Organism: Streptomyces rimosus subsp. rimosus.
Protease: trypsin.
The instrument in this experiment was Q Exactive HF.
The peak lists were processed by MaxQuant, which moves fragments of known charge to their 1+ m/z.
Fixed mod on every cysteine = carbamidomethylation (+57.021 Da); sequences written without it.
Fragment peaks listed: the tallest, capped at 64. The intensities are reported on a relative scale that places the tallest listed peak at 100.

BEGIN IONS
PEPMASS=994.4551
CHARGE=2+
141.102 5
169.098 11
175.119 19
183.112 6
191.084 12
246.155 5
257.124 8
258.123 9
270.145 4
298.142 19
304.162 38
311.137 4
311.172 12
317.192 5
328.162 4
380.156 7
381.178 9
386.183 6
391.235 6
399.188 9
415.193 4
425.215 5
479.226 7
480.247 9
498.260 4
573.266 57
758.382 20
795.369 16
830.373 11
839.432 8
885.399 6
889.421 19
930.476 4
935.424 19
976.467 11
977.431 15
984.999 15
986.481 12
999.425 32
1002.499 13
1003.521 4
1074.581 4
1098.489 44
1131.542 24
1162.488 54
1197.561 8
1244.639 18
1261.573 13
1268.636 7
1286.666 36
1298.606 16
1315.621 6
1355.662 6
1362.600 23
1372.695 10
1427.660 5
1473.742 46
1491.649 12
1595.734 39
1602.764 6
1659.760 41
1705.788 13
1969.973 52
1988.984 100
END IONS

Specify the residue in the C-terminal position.
R = arginine.

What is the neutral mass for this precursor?
Computed: 1986.896 Da. Method: (m/z − 1.00728) × 2.

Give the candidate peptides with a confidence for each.
LSQPAETVYGM(ox)GYEEAAR [very high, 99%]

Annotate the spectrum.
y1: 175.119
y2: 246.155
y3: 317.192
y7: 795.369
y9: 999.425
y10: 1162.488
y11: 1261.573
y12: 1362.600
y13: 1491.649
y15: 1659.760
y15(2+): 830.373
y9-CH4SO: 935.424
y10-CH4SO: 1098.489
y11-CH4SO: 1197.561
y12-CH4SO: 1298.606
y13-CH4SO: 1427.660
y15-CH4SO: 1595.734
y16-H2O(2+): 885.399
b2-H2O: 183.112
b3-H2O: 311.172
b5-NH3: 480.247
int PAE: 298.142
int PAET: 399.188
int PAETV: 498.260

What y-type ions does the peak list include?
y1, y2, y3, y7, y9, y10, y11, y12, y13 and y15.

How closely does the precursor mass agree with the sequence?
Theory gives m/z 994.4569; the error is then -1.8 ppm.

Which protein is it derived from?
Phosphate acetyltransferase (pta, A0ABY3YY03), residues 58 to 75.